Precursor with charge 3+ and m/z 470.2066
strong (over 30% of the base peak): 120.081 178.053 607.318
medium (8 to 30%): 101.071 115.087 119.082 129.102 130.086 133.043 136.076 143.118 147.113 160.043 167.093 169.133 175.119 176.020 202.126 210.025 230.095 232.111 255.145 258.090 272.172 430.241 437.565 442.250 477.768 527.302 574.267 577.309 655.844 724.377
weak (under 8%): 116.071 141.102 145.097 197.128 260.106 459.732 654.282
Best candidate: TC(+57.02)DNH(+57.02)FFGTPR
P(correct): 90%
Modified residues: carbamidomethylation on C2 and carbamidomethylation on H5
Chemical formula: C60H85N19O19S
Calculated mass: 1407.5990 Da
Mass error: -0.7 ppm
Intensity explained: 25%
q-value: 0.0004
Peak labels: y1 +R 175.119, y2 +P 272.172, y4 +GT 430.241, y5 +F 577.309, y6 +F 724.377, y7++ +H(+57.02) 459.732, y9++ +DN 574.267, y10++ +C(+57.02) 654.282, y2-NH3 255.145, imm. F 120.081, imm. C(cam) 133.043

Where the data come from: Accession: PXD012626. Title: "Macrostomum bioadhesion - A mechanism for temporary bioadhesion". Biological source: Macrostomum lignano. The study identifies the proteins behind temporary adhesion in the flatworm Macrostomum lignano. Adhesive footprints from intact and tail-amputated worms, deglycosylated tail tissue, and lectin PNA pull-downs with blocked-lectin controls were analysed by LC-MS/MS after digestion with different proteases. Sample conditions: strain: DV1; material: adhesive footprints. Enzyme: trypsin. Note that the data were acquired on Q Exactive with HCD fragmentation.